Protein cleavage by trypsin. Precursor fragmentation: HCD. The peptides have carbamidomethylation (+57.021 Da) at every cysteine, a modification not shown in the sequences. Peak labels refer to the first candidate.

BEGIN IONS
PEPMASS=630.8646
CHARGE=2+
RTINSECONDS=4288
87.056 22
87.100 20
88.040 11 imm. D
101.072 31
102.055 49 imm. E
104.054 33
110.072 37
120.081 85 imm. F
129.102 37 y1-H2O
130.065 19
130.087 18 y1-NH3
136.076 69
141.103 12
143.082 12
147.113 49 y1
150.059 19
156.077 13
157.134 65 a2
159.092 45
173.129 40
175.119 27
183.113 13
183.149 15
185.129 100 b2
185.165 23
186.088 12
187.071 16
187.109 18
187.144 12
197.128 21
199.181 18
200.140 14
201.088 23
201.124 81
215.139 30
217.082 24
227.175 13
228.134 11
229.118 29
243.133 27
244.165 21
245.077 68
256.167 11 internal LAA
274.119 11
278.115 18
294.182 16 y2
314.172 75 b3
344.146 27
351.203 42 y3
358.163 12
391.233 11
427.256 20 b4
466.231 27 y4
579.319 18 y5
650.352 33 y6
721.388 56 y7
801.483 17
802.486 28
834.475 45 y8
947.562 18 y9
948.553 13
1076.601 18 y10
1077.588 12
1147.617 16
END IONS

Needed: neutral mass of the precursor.
From (m/z − 1.00728) × 2 we get 1259.715 Da.

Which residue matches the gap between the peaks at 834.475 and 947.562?
Spacing 113.087 -> leucine or isoleucine (L/I), residue mass 113.084.

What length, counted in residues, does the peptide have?
The peptide has 12 residues.

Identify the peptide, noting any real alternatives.
IAELLAAIDGFK
Posterior probability: 0.99

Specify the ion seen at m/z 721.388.
The annotation at m/z 721.388 is y7, which stands for the last 7 residues (AAIDGFK), charge 1+.

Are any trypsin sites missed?
Missed cleavages: none.